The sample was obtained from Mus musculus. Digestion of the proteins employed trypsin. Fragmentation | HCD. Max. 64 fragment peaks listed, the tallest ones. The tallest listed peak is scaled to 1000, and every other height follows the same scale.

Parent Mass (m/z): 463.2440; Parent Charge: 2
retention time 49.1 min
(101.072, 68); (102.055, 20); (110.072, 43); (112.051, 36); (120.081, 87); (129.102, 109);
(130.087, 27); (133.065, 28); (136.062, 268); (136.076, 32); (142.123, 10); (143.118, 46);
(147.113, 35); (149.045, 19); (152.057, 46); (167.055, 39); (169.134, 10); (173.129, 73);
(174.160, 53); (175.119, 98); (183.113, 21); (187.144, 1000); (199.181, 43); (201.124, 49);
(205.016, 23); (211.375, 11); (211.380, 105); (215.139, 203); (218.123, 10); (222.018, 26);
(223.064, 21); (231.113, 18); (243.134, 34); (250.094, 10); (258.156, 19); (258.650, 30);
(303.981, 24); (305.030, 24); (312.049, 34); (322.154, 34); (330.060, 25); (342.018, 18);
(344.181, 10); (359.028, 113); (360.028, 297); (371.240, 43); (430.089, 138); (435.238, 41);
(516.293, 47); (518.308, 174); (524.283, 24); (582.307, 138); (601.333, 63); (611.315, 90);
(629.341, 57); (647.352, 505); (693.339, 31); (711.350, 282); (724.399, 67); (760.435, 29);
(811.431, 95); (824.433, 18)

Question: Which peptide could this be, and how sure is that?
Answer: TLEFLM[Oxidation]R
ID confidence: 99%

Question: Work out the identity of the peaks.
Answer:
175.119 → y1
322.154 → y2
435.238 → y3
582.307 → y4
711.350 → y5
824.433 → y6
215.139 → b2
344.181 → b3
258.156 → y2-CH4SO
371.240 → y3-CH4SO
518.308 → y4-CH4SO
647.352 → y5-CH4SO
693.339 → y5-H2O
760.435 → y6-CH4SO
187.144 → a2
102.055 → imm(E)
120.081 → imm(F)

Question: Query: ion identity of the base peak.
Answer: m/z 187.144 is due to a2, that is, the first 2 residues (TL), charge 1+, minus CO.

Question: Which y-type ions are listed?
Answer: y1, y2, y3, y4, y5 and y6.